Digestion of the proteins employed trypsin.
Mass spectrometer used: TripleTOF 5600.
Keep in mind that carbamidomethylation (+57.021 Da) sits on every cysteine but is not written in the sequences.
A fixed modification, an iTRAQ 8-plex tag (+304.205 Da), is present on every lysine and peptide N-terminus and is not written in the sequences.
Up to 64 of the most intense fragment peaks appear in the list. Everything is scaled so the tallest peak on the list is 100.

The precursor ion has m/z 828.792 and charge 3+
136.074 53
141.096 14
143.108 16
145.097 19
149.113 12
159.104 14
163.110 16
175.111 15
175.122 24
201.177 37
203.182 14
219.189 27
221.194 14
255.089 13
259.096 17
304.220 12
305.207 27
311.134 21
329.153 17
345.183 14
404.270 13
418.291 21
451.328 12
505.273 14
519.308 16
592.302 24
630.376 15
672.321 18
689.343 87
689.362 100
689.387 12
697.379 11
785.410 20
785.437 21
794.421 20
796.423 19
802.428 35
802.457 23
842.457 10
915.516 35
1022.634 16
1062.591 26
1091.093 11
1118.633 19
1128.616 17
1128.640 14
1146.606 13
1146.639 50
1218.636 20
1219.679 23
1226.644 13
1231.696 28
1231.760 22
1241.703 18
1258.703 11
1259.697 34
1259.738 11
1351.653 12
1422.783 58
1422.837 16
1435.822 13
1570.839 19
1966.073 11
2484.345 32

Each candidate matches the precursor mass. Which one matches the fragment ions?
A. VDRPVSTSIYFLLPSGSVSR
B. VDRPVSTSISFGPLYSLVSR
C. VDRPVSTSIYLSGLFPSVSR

A, peptide VDRPVSTSIYFLLPSGSVSR. The counts of b and y ions that match are 15 for A, 7 for B and 8 for C.

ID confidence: firm
Peak annotations:
689.362,y7
1422.783,b10
136.074,Y immonium
1146.639,b8
802.428,y8
915.516,y9
1062.591,y10
175.122,y1
592.302,y6
785.437,b11++
785.410,y8-NH3
672.321,y7-NH3
1241.703,b9-H2O
519.308,b2
630.376,b9++
345.183,y7++
505.273,y5
1128.640,b8-H2O
1966.073,y18
1259.738,b9